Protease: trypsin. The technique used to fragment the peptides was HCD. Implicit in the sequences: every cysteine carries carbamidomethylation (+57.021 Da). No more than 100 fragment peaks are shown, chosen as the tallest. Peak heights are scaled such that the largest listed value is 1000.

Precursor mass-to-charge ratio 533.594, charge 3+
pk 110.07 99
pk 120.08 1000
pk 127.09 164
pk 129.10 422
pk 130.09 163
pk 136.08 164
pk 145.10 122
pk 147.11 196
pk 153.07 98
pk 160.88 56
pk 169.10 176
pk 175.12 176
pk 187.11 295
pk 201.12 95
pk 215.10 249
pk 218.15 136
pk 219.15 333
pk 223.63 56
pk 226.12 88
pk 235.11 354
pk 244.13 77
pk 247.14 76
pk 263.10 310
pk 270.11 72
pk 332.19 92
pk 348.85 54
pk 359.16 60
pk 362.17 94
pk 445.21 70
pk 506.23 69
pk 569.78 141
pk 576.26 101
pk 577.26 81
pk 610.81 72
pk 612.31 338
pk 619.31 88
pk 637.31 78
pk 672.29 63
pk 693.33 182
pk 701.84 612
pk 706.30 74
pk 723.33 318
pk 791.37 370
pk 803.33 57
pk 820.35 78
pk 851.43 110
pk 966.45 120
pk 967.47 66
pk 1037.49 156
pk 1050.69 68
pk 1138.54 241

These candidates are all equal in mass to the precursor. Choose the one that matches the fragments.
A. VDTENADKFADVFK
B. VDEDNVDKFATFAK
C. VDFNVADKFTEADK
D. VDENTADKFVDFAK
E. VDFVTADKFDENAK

Option E, VDFVTADKFDENAK. Count of matched b and y ions: 2 for A, 4 for B, 4 for C, 3 for D and 13 for E.

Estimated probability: 99%
Interpreted peaks: 147.11 [y1], 218.15 [y2], 332.19 [y3], 576.26 [y5], 723.33 [y6], 851.43 [y7], 966.45 [y8], 1037.49 [y9], 619.31 [y11^2], 215.10 [b2], 362.17 [b3], 1138.54 [b10], 569.78 [b10^2], 129.10 [y1-H2O], 130.09 [y1-NH3], 201.12 [y2-NH3], 706.30 [y6-NH3], 187.11 [a2], 219.15 [internal FV-CO], 235.11 [internal DF-CO], 244.13 [internal DK], 247.14 [internal FV], 263.10 [internal DF], 120.08 [F immonium]